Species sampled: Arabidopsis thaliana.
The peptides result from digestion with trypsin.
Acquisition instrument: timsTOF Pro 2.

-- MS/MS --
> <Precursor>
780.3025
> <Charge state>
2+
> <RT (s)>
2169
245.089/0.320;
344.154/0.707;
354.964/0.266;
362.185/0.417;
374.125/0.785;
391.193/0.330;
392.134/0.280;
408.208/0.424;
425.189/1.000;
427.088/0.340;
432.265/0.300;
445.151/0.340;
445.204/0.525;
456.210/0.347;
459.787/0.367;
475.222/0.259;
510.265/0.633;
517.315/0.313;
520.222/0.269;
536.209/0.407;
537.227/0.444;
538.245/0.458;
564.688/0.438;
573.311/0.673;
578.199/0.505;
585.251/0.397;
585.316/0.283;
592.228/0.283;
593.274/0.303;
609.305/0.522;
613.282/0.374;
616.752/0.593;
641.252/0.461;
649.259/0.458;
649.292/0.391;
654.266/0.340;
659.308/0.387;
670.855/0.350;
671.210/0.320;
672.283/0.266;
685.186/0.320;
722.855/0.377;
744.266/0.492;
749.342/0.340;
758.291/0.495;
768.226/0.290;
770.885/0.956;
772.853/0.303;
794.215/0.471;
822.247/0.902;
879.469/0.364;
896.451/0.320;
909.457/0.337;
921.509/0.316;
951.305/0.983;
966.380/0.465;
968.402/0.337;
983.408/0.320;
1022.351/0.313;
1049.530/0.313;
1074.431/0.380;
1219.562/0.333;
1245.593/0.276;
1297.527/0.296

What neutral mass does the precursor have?
From (m/z − 1.00728) × 2 we get 1558.590 Da.

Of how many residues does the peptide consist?
Number of residues: 13.

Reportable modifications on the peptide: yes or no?
Yes, it bears deamidation on N7.

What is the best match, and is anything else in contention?
1. YFNIAEN(deam)EGEEED	0.95

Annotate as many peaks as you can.
y3-H2O	374.125
y3	392.134
b3	425.189
y5	578.199
b5	609.305
y8	951.305
y9	1022.351
b11	1297.527

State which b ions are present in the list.
b3, b5 and b11.